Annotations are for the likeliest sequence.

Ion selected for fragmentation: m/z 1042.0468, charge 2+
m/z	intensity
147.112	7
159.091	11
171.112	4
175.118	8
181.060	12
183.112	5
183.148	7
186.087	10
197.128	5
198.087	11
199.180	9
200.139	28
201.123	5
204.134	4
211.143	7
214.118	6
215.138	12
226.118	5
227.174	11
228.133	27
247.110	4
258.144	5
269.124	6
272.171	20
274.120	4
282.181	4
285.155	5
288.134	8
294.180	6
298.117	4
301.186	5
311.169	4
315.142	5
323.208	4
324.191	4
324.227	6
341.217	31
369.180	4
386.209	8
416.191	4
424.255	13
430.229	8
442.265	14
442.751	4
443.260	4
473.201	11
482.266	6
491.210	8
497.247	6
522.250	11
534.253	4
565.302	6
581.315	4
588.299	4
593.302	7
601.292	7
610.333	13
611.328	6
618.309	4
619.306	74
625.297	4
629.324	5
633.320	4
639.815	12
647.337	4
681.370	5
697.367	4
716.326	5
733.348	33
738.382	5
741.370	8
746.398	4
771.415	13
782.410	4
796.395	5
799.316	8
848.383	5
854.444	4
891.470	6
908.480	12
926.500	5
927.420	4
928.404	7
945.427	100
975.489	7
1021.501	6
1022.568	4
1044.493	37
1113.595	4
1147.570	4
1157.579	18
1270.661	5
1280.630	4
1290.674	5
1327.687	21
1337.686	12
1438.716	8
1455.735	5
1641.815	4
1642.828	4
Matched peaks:
147.11 y1
159.09 imm. W
171.11 GL internal
186.09 QG internal
197.13 VP internal
199.18 LL-CO internal
200.14 a2
215.14 LT internal
227.17 LL internal
228.13 b2
288.13 TW internal
315.14 WQ internal
323.21 b3-H2O
324.19 b3-NH3
341.22 b3
416.19 TWQ internal
424.26 b4-H2O
442.27 b4
473.20 PPYD internal
522.25 y4
601.29 y5-H2O
610.33 b5-H2O
619.31 y5
716.33 y6-NH3
733.35 y6
796.40 b7-NH3
926.50 b8
927.42 y8-H2O
928.40 y8-NH3
945.43 y8
1022.57 b9-NH3
1044.49 y9
1157.58 y10
1270.66 y11
1327.69 y12
1438.72 y13-NH3
1455.74 y13
1641.82 y14
1642.83 y14 iso1
Candidate peptides:
1. NLLTWQGLIVPDNPPYDK 99%
Mods: none
Elemental formula: C97H147N23O28
Calculated mass: 2082.0786 Da
Precursor mass error: +0.2 ppm
Share of listed intensity explained: 61%
Bond coverage: 13 of 17
Organism: Homo sapiens
Observed mass: 2082.079 Da
Order not shown by the fragments: N1-L2, P11-D12, P15-D17

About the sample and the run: The biological source of the sample is Homo sapiens. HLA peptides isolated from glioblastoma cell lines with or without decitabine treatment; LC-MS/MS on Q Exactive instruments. Fragmentation = HCD.